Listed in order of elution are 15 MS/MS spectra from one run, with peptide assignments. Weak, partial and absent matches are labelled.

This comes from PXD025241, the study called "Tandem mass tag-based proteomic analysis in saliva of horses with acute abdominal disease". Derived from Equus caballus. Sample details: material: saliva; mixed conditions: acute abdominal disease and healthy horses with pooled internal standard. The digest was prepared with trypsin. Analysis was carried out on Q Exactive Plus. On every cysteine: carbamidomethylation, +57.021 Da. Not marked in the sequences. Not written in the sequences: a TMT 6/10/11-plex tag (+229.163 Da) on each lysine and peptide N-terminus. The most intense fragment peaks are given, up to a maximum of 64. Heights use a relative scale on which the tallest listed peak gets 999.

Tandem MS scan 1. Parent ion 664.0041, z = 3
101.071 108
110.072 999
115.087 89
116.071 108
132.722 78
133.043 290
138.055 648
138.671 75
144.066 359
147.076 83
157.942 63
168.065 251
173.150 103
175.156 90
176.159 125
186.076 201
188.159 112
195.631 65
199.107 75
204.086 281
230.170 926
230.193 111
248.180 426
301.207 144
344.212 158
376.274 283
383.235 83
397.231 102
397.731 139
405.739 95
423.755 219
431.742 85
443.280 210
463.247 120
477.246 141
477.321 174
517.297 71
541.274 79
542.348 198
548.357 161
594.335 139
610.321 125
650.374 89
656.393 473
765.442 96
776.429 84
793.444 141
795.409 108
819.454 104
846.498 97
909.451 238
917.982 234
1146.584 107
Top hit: NVVNHCQGGSCATK (0.99)
Marked peaks: 101.07 [imm Q]; 110.07 [imm H]; 133.04 [imm C(cam)]; 230.17 [whole tag]; 344.21 [b1]; 376.27 [y1]; 397.23 [b5(2+)]; 443.28 [b2]; 477.25 [b6(2+)]; 477.32 [y2]; 541.27 [b7(2+)]; 542.35 [b3]; 548.36 [y3]; 656.39 [b4]; 776.43 [b5-NH3]; 793.44 [b5]; 795.41 [y5]; 909.45 [y7]

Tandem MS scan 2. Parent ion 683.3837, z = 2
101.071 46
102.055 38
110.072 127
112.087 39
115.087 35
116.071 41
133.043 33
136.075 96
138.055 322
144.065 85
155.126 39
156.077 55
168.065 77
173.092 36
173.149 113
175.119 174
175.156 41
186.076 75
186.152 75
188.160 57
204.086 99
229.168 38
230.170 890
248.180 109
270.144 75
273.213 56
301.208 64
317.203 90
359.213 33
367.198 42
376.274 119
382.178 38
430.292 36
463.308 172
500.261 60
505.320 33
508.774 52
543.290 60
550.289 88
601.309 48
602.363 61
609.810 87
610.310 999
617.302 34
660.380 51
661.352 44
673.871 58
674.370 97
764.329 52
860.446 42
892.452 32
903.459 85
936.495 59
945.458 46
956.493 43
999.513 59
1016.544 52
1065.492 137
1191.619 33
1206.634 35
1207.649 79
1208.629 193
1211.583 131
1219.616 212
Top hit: SLTEQDSK (0.60); else something else (0.40)
Marked peaks: 101.07 [imm Q]; 102.06 [imm E]; 230.17 [whole tag]; 317.20 [b1]; 376.27 [y1]; 430.29 [b2]; 463.31 [y2]; 660.38 [b4]; 674.37 [precursor-H2O(2+)]; 903.46 [b6]; 936.50 [y6]

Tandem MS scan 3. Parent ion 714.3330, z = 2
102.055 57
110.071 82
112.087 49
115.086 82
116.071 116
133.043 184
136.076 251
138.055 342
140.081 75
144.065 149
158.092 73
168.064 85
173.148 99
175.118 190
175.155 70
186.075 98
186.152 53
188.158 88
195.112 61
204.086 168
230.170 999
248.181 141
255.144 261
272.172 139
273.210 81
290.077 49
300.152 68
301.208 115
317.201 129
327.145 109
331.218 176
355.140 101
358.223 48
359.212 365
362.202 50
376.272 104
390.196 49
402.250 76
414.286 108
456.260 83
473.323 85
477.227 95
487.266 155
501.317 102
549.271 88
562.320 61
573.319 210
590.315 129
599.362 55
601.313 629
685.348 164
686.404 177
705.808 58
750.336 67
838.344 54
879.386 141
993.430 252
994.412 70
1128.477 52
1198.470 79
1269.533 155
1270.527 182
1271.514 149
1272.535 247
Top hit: SCLCENYPR (0.99)
Marked peaks: 102.06 [imm E]; 112.09 [imm R-NH3]; 133.04 [imm C(cam)]; 136.08 [imm Y]; 158.09 [y1-NH3]; 175.12 [y1]; 230.17 [whole tag]; 255.14 [y2-NH3]; 272.17 [y2]; 317.20 [b1]; 477.23 [b2]; 549.27 [y4]; 562.32 [a3]; 590.32 [b3]; 705.81 [precursor-NH3(2+)]; 750.34 [b4]; 838.34 [y6]; 879.39 [b5]; 993.43 [b6]

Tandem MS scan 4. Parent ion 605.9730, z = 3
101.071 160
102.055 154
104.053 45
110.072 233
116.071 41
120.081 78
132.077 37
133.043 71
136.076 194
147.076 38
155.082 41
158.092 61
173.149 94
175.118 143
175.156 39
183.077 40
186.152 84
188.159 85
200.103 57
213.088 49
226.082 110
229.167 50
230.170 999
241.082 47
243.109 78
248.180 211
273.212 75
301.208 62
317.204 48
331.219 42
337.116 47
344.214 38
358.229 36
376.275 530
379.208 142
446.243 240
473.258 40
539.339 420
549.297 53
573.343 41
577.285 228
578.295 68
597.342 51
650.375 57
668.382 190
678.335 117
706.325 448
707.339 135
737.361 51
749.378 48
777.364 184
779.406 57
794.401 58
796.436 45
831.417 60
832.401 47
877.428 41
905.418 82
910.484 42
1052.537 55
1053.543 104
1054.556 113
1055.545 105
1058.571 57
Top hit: SEMEAQNQEYK selected as M+1 (0.99)
Marked peaks: 101.07 [imm Q]; 102.06 [imm E]; 104.05 [imm M]; 136.08 [imm Y]; 230.17 [whole tag]; 317.20 [b1]; 376.28 [y1]; 446.24 [b2]; 539.34 [y2]; 549.30 [a3]; 577.29 [b3]; 650.38 [y3-H2O]; 668.38 [y3]; 678.34 [a4]; 706.33 [b4]; 777.36 [b5]; 779.41 [y4-NH3]; 796.44 [y4]; 877.43 [a6]; 905.42 [b6]; 910.48 [y5]

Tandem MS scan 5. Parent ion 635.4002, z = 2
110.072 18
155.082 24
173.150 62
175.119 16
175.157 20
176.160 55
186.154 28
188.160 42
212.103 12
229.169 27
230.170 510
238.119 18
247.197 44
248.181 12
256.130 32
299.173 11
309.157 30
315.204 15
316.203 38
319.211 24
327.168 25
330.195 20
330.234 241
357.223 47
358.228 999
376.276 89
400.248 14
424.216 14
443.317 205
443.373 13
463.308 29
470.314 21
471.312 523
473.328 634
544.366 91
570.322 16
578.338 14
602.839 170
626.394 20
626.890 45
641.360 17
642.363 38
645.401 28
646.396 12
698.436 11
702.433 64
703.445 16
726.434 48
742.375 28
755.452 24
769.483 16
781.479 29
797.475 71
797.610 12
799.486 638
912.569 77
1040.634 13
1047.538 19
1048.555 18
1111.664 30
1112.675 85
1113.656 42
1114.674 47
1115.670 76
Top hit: QIPGTAPK (0.90); else QLPGTAPK (0.05)
The I/L forms fit the peaks equally well.
Marked peaks for the first candidate: 155.08 [PG internal]; 230.17 [whole tag]; 238.12 [PGT-H2O internal]; 256.13 [PGT internal]; 327.17 [PGTA internal]; 330.23 [a1]; 358.23 [b1]; 376.28 [y1]; 400.25 [y6(2+)]; 424.22 [PGTAP internal]; 443.32 [a2]; 471.31 [b2]; 473.33 [y2]; 544.37 [y3]; 626.39 [precursor-H2O(2+)]; 626.89 [precursor-NH3(2+)]; 698.44 [a5]; 702.43 [y5]; 726.43 [b5]; 781.48 [y6-H2O]; 797.48 [b6]; 799.49 [y6]; 912.57 [y7]

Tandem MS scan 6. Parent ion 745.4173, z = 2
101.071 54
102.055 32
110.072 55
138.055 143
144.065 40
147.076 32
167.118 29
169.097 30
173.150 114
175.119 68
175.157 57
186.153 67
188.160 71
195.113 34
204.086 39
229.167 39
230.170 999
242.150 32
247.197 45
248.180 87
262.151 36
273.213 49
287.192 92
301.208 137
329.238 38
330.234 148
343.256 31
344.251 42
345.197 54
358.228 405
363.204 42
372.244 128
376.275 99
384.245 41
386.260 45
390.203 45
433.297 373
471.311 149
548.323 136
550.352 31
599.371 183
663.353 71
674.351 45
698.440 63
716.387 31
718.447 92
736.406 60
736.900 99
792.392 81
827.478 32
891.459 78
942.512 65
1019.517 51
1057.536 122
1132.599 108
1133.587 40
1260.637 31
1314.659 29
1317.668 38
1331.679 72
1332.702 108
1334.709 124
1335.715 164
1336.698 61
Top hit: QLQVEDDGK (0.99)
Marked peaks: 101.07 [imm Q]; 102.06 [imm E]; 230.17 [whole tag]; 330.23 [a1]; 358.23 [b1]; 376.28 [y1]; 433.30 [y2]; 471.31 [b2]; 548.32 [y3]; 599.37 [b3]; 663.35 [y4]; 698.44 [b4]; 736.41 [precursor-H2O(2+)]; 736.90 [precursor-NH3(2+)]; 792.39 [y5]; 827.48 [b5]; 891.46 [y6]; 942.51 [b6]; 1019.52 [y7]; 1057.54 [b7]; 1132.60 [y8]

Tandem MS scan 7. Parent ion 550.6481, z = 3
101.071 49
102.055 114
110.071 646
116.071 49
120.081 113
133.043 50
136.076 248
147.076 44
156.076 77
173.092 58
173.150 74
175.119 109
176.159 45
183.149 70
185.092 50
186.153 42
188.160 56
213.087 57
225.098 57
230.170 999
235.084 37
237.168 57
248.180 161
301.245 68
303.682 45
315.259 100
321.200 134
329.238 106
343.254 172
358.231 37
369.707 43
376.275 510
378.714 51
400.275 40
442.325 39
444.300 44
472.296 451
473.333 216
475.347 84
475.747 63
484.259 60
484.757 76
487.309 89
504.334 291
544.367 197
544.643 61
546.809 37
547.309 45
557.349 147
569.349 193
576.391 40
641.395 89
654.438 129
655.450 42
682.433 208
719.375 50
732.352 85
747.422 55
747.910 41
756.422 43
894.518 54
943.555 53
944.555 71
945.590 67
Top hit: IEPIPDN[Deamidated]HQK (0.99)
Marked peaks: 101.07 [imm Q]; 102.06 [imm E]; 110.07 [imm H]; 185.09 [PD-CO internal]; 213.09 [PD internal]; 230.17 [whole tag]; 315.26 [a1]; 321.20 [y3(2+)]; 343.25 [b1]; 376.28 [y1]; 378.71 [y4(2+)]; 444.30 [a2]; 472.30 [b2]; 475.75 [y6-H2O(2+)]; 484.76 [y6(2+)]; 487.31 [y2-NH3]; 504.33 [y2]; 544.64 [precursor-H2O(3+)]; 569.35 [b3]; 641.40 [y3]; 654.44 [a4]; 682.43 [b4]; 756.42 [y4]; 894.52 [b6]

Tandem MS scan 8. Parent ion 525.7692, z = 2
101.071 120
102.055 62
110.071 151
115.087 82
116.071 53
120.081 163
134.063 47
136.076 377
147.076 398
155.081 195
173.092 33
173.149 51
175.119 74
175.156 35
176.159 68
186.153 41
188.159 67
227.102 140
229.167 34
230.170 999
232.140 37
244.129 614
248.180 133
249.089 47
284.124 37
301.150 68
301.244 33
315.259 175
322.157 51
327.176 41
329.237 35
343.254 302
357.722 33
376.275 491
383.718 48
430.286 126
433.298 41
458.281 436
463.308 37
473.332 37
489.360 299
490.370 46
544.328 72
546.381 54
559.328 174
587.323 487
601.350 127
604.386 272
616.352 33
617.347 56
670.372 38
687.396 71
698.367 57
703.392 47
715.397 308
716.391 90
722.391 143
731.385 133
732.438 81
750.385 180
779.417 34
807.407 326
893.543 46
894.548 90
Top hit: LDEYGPQ (0.98)
Marked peaks: 101.07 [imm Q]; 102.06 [imm E]; 136.08 [imm Y]; 147.08 [y1]; 155.08 [GP internal]; 227.10 [y2-NH3]; 230.17 [whole tag]; 244.13 [y2]; 284.12 [y3-NH3]; 301.15 [y3]; 315.26 [a1]; 343.25 [b1]; 430.29 [a2]; 458.28 [b2]; 559.33 [a3]; 587.32 [b3]; 722.39 [a4]; 750.39 [b4]; 779.42 [a5]; 807.41 [b5]

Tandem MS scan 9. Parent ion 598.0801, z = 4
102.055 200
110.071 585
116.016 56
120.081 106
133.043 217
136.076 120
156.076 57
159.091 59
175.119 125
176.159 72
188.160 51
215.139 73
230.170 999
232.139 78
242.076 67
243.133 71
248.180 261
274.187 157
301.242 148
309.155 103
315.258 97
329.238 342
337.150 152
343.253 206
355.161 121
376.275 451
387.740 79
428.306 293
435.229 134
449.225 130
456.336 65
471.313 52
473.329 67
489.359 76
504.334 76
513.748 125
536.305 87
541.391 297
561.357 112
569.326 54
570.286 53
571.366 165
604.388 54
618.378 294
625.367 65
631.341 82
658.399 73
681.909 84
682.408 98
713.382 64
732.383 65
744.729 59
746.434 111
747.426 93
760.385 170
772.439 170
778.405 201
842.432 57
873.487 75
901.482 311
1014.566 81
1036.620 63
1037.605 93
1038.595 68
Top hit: IAGCEHELLKENCK selected as M+1 (0.99)
Marked peaks: 102.06 [imm E]; 110.07 [imm H]; 133.04 [imm C(cam)]; 230.17 [whole tag]; 315.26 [a1]; 343.25 [b1]; 376.28 [y1]; 449.23 [b6(2+)]; 471.31 [b3]; 513.75 [b7(2+)]; 536.31 [y2]; 570.29 [b8(2+)]; 625.37 [y6(2+)]; 631.34 [b4]; 681.91 [y7(2+)]; 682.41 [y7(2+) M+1]; 746.43 [y8(2+)]; 760.39 [b5]

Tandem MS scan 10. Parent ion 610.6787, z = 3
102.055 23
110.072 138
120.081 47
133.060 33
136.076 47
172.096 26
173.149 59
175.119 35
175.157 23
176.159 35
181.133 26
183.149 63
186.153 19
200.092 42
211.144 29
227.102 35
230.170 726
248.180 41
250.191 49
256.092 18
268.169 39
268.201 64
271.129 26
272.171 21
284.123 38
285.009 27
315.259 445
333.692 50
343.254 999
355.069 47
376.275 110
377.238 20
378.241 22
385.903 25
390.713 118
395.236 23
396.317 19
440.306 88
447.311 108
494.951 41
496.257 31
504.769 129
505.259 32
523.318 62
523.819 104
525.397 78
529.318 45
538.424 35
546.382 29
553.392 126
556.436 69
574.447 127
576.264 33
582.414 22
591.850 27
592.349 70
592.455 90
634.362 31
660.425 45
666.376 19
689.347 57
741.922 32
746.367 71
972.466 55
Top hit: DCALGPEVVNVAK (0.90)
Marked peaks: 102.06 [imm E]; 230.17 [whole tag]; 376.28 [y1]; 447.31 [y2]; 546.38 [y3]; 576.26 [b3]; 660.43 [y4]; 689.35 [b4]; 746.37 [b5]; 972.47 [b7]

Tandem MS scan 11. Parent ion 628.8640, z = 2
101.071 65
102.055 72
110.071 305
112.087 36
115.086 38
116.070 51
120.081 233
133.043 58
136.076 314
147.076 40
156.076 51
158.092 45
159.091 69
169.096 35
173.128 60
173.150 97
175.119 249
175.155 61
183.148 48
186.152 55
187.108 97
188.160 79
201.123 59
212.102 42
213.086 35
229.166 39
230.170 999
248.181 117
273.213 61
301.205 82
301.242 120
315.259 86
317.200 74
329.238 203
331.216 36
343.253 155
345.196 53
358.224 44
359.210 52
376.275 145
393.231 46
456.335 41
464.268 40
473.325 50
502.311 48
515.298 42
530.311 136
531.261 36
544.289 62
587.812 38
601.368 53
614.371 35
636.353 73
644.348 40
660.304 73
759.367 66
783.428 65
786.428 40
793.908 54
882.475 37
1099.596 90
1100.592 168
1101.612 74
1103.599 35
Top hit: SYVGFVTVR (0.70); else something else (0.30)
Marked peaks: 112.09 [imm R-NH3]; 120.08 [imm F]; 136.08 [imm Y]; 158.09 [y1-NH3]; 175.12 [y1]; 230.17 [whole tag]; 317.20 [b1]; 636.35 [b4]; 783.43 [b5]; 882.48 [b6]

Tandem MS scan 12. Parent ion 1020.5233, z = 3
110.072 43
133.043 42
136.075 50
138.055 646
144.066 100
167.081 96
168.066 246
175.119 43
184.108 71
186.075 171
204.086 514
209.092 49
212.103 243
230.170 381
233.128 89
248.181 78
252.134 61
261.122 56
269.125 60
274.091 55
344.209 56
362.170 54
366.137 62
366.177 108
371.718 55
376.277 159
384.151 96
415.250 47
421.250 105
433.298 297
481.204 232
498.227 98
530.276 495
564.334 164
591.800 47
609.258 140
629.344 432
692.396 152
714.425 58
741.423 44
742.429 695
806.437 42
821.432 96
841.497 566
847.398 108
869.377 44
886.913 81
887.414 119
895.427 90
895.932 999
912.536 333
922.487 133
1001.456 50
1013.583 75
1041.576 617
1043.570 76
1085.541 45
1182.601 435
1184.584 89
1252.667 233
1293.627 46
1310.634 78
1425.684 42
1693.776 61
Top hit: NADVLVAEPNPP[Oxidation]GNDQPYTEQMGK selected as M+1 (0.60); else NADVLVAEPNP[Oxidation]PGNDQPYTEQMGK selected as M+1 (0.20); else NADVLVAEP[Oxidation]NPPGNDQPYTEQMGK selected as M+1 (0.10)
Same sequence; the site is what is uncertain.
Marked peaks for the first candidate: 136.08 [imm Y]; 184.11 [PN-CO internal]; 212.10 [PN internal]; 230.17 [whole tag]; 233.13 [PY-CO internal]; 261.12 [PY internal]; 344.21 [b1]; 362.17 [PYT internal]; 376.28 [y1]; 415.25 [b2]; 433.30 [y2]; 530.28 [b3]; 564.33 [y3]; 591.80 [y8(2+)]; 629.34 [b4]; 692.40 [y4]; 742.43 [b5]; 821.43 [y5]; 841.50 [b6]; 912.54 [b7]; 922.49 [y6]; 1013.58 [a8]; 1041.58 [b8]; 1085.54 [y7]; 1182.60 [y8]; 1252.67 [b10]; 1293.63 [y9-NH3]; 1425.68 [y10]

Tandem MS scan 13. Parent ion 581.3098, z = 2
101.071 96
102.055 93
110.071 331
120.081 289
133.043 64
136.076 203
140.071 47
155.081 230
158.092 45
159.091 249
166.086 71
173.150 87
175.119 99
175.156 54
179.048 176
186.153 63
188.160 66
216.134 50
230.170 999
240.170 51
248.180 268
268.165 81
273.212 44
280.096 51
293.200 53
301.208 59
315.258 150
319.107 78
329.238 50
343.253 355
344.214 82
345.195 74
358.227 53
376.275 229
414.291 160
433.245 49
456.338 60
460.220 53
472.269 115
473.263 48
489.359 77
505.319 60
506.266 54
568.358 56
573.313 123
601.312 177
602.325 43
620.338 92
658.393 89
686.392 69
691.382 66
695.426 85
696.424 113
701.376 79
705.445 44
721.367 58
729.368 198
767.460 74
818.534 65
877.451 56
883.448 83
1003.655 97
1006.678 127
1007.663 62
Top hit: NQEQPGLF (0.75); else something else (0.25)
Marked peaks: 101.07 [imm Q]; 102.06 [imm E]; 120.08 [imm F]; 166.09 [y1]; 230.17 [whole tag]; 344.21 [b1]; 433.25 [y4]; 472.27 [b2]; 573.31 [a3]; 601.31 [b3]; 701.38 [a4]; 729.37 [b4]; 883.45 [b6]

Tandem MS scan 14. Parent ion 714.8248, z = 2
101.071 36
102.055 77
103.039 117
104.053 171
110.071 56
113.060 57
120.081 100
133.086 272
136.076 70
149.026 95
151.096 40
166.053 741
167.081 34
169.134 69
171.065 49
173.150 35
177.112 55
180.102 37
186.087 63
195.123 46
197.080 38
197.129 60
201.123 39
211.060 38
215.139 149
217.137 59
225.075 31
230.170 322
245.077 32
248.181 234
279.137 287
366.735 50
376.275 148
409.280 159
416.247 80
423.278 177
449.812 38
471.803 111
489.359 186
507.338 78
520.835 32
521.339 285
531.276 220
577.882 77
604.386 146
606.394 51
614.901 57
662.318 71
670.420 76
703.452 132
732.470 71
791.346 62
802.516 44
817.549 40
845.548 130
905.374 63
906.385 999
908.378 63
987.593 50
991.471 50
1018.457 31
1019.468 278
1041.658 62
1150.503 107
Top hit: WDMEDIMLM[Oxidation] (0.99)
Marked peaks: 102.06 [imm E]; 104.05 [imm M]; 166.05 [y1]; 215.14 [y2-CH4SO]; 230.17 [whole tag]; 279.14 [y2]; 416.25 [b1]; 531.28 [b2]; 662.32 [b3]; 906.39 [b5]; 991.47 [a6]; 1019.47 [b6]; 1150.50 [b7]

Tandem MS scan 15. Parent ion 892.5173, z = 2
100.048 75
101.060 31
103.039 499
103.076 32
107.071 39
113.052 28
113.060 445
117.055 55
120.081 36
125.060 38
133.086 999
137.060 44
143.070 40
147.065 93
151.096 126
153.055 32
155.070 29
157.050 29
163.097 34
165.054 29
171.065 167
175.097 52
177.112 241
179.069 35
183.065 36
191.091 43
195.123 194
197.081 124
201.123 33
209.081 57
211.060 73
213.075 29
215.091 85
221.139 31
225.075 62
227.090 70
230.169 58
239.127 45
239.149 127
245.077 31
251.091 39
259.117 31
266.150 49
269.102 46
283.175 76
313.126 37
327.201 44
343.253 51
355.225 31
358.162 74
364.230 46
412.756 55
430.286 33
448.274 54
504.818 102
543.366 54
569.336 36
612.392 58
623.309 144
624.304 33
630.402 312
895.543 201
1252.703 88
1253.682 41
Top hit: LSLSPPAIEDLLLSS (0.80); else something else (0.20)
Marked peaks: 230.17 [whole tag]; 343.25 [b1]; 430.29 [b2]; 543.37 [b3]; 612.39 [b4-H2O]; 630.40 [b4]; 895.54 [b7]; 1252.70 [b10]